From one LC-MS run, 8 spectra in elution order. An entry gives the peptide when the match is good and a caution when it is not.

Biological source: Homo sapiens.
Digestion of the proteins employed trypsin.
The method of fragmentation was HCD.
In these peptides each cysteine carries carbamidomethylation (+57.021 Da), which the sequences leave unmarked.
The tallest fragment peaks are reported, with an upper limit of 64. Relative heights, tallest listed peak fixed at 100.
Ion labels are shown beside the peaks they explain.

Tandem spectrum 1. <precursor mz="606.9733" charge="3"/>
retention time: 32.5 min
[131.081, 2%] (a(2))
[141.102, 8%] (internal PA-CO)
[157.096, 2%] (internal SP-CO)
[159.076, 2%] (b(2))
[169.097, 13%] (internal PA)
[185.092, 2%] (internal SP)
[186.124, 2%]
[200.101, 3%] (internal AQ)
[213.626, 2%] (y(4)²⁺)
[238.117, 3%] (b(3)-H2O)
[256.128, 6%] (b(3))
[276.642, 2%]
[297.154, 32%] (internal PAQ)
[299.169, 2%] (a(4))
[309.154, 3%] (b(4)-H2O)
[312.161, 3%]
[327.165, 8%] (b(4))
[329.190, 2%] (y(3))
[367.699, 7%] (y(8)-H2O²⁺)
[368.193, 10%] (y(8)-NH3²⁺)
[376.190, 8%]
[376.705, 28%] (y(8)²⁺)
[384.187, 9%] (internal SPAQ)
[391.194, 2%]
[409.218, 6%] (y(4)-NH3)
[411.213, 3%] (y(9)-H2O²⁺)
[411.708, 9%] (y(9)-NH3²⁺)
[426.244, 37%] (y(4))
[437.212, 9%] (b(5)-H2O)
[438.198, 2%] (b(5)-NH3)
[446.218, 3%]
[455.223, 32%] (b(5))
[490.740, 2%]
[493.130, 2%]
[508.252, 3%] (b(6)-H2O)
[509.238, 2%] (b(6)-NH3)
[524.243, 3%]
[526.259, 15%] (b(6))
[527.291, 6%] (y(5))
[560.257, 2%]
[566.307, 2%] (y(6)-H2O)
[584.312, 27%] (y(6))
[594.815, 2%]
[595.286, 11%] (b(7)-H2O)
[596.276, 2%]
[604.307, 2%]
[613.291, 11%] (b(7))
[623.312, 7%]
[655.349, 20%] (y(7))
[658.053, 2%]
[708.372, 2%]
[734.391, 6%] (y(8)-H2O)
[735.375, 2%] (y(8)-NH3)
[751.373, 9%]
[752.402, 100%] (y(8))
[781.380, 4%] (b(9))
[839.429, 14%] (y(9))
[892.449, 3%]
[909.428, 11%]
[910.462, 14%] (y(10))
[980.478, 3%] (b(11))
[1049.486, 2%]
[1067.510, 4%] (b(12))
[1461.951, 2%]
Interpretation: ASPAQASPAQASPAGTPPGR
Probability correct: 99%
Lower-ranked matches: none
Mass error: -2.2 ppm
Protein's organism: Homo sapiens
Precursor neutral mass: 1817.898 Da
Order taken from the database: A1-S2, P8-A9, P18-R20

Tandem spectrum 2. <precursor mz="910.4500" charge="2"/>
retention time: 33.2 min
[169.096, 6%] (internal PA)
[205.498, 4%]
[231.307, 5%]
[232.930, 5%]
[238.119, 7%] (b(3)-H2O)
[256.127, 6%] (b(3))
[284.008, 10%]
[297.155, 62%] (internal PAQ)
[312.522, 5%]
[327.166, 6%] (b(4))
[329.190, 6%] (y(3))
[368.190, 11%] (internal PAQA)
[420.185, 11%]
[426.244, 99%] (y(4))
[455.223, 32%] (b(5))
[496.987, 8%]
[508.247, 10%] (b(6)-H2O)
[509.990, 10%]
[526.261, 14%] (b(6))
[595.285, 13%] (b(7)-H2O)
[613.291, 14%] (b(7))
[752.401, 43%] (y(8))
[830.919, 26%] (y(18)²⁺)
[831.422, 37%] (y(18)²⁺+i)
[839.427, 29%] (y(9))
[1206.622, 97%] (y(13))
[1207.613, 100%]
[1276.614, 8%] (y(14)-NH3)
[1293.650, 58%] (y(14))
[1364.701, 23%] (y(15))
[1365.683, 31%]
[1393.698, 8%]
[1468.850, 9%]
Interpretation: ASPAQASPAQASPAGTPPGR via the M+1 peak
Probability correct: 90%
Lower-ranked matches: none
Protein's organism: Homo sapiens
Precursor neutral mass: 1818.885 Da (M+1 peak)
Order taken from the database: A1-S2, P8-A11, P13-T16, P18-R20

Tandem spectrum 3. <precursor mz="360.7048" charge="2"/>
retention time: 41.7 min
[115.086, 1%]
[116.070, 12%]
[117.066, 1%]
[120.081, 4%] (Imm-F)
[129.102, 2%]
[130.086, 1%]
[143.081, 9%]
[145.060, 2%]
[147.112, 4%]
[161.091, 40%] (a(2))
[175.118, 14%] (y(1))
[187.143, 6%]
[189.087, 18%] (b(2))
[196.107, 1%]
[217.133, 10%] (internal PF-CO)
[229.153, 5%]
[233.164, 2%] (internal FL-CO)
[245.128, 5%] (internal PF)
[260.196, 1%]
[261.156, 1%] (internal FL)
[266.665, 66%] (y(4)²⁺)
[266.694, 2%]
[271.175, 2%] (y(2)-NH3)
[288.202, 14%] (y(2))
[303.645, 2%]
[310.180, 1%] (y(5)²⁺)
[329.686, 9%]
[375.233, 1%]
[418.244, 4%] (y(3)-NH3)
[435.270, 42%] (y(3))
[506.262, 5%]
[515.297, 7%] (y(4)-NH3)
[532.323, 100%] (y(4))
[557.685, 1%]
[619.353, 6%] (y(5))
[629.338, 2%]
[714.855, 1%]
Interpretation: TSPFLR
Probability correct: 99%
Lower-ranked matches: none
Mass error: -2.2 ppm
Protein's organism: Homo sapiens
Precursor neutral mass: 719.395 Da
Order taken from the database: none

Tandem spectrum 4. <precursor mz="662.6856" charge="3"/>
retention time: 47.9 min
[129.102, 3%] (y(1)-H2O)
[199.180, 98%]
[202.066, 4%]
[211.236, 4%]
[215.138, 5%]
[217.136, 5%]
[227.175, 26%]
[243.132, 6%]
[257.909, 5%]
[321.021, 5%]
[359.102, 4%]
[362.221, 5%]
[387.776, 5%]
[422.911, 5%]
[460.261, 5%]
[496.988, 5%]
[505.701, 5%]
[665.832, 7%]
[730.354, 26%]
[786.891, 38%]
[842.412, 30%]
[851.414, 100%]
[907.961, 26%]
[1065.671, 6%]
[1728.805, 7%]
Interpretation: [Acetyl]-ELELKHEAEVTNYKIK
Probability correct: 60%
Lower-ranked matches: something unlisted, 40%
Precursor neutral mass: 1985.035 Da

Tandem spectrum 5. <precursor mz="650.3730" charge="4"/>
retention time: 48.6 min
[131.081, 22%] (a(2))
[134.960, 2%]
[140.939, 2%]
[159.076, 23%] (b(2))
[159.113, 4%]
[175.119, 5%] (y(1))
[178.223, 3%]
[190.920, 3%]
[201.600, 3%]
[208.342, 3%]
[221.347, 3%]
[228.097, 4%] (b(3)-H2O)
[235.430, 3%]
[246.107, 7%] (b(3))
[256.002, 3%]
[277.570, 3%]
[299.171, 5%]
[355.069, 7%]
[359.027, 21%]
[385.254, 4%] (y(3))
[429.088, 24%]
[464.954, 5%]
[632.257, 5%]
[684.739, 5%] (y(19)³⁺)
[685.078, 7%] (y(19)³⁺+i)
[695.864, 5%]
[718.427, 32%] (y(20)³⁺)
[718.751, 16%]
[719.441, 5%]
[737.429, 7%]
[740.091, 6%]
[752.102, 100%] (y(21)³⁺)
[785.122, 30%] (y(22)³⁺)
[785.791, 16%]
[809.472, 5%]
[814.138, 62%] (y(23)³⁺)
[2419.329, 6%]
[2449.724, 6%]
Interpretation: SASVTTSPTRVYLVRATPVGAVPIR
Probability correct: 90%
Lower-ranked matches: none
Mass error: -0.9 ppm
Protein's organism: Homo sapiens
Precursor neutral mass: 2597.463 Da
Order taken from the database: S1-A2, S7-V22, P23-I24

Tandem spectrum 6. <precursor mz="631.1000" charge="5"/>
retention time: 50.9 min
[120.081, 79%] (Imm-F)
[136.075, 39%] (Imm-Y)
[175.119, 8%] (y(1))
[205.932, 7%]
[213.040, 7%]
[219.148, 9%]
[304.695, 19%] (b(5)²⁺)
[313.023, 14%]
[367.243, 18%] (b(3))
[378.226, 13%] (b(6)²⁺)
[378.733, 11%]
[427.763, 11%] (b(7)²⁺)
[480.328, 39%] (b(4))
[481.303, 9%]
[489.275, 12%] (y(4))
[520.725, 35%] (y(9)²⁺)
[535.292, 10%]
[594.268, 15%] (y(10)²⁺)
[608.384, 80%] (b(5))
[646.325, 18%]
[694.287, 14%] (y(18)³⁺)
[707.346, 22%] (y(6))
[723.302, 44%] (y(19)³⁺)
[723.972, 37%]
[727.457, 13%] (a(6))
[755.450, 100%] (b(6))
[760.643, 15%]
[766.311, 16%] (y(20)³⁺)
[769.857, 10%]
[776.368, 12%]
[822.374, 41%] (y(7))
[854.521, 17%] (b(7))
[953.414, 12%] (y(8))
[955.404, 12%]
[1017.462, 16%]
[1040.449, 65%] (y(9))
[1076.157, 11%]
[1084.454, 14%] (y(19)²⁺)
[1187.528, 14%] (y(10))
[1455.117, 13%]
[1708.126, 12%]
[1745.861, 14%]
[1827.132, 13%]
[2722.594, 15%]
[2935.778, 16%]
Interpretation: RPIIQFVESGDDKNSNYFSMDSMEGKR via the M+1 peak
Probability correct: 85%
Lower-ranked matches: something unlisted, 15%
Protein's organism: Homo sapiens
Precursor neutral mass: 3150.464 Da (M+1 peak)
Order taken from the database: R1-I3, G10-Y17, S22-M23, E24-K26

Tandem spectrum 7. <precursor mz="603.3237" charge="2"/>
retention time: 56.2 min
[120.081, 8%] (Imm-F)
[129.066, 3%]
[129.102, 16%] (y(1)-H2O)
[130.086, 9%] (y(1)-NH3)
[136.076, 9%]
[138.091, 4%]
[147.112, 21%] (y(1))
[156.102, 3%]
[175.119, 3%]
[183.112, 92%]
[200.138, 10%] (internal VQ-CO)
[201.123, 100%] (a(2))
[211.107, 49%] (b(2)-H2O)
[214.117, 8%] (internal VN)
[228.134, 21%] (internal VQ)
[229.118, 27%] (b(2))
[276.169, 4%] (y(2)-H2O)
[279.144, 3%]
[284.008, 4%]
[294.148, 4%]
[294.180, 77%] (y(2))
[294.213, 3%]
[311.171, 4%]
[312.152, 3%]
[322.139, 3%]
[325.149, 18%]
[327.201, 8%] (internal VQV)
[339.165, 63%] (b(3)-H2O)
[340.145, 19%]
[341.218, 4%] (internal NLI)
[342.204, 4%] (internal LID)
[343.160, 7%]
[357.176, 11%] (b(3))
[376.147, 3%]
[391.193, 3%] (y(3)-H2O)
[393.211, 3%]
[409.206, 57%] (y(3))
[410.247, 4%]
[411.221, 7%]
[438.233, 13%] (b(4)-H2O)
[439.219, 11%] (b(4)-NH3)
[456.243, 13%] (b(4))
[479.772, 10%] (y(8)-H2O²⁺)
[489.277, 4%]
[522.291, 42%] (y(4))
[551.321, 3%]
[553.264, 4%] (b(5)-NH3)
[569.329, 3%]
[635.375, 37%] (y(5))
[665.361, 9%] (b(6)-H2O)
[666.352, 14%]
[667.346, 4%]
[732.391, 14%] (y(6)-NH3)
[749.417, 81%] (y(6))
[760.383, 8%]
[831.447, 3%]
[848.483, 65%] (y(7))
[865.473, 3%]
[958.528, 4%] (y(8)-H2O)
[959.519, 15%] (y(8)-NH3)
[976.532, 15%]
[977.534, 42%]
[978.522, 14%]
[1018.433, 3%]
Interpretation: EVQVNLIDFK via the M+1 peak
Probability correct: 90%
Lower-ranked matches: none
Protein's organism: Homo sapiens
Precursor neutral mass: 1204.633 Da (M+1 peak)
Order taken from the database: E1-V2

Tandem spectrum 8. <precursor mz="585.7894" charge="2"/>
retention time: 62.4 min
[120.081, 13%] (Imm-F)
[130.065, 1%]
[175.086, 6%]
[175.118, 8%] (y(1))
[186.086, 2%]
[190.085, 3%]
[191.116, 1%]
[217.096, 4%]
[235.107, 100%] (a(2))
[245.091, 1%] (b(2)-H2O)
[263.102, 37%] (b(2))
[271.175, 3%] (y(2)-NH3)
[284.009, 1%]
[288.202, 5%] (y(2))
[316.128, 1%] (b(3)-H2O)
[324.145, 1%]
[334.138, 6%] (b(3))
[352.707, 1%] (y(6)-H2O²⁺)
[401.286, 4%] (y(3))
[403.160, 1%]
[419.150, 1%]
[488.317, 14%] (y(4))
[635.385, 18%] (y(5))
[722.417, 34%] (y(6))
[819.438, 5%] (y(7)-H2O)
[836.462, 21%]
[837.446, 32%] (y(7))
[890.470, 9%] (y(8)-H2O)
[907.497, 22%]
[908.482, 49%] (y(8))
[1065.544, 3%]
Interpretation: DFAN[Deamidated]SFSILR
Probability correct: 98%
Lower-ranked matches: none
Mass error: -6.4 ppm
Protein's organism: Homo sapiens
Precursor neutral mass: 1169.564 Da
Order taken from the database: D1-F2